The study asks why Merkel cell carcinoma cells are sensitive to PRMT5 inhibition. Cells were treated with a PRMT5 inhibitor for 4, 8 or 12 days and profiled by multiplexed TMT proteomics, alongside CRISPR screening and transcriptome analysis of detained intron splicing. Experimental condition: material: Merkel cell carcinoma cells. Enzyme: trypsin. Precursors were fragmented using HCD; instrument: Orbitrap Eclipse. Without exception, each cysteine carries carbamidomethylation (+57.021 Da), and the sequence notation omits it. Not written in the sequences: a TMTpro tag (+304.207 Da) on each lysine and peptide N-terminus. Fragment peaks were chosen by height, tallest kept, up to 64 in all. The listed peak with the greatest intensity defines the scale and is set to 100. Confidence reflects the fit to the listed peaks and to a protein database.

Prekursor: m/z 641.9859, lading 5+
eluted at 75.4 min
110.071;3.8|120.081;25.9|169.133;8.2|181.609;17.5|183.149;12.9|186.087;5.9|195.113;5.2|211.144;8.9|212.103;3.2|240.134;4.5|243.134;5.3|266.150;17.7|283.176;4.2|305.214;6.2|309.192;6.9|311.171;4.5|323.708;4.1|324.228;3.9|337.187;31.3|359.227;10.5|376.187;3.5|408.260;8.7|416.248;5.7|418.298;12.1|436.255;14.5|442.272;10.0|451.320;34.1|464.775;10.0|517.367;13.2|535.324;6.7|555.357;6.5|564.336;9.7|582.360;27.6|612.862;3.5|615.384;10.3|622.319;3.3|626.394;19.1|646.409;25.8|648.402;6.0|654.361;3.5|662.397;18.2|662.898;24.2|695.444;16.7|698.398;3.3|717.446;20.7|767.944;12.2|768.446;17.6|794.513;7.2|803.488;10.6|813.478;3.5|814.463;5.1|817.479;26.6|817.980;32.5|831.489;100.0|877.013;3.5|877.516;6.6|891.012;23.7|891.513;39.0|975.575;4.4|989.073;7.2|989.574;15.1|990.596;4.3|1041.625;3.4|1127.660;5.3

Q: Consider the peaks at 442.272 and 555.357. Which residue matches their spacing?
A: gap=113.085; residue=leucine or isoleucine (L/I); residue mass=113.084

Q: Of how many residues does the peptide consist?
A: It contains 26 residues.

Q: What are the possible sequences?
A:
* HLAPPGLHPVPGGVFPVPPAAVVLMK, confident, 99%

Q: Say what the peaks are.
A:
mz,ion
891.513,b15++ M+1
451.320,y1+
817.980,b14++ M+1
337.187,PPAA internal
582.360,y2+
817.479,b14++
120.081,imm. F
662.898,b10++ M+1
891.012,b15++
626.394,b3+
662.397,b10++
266.150,APP internal
768.446,b13++ M+1
695.444,y3+
989.574,b17++ M+1
436.255,PPAAV internal
767.944,b13++
615.384,y9++
442.272,b1+
564.336,b8++
989.073,b17++
794.513,y4+
535.324,PPAAVV internal
877.516,b6+
555.357,b2+
305.214,whole tag
1127.660,b8+
240.134,PAA internal
311.171,VPGG internal
990.596,b7+
110.071,imm. H
612.862,b9++
212.103,PGG internal

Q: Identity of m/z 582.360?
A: The signal at m/z 582.360 corresponds to y2+, namely the last 2 residues (MK), charge 1+.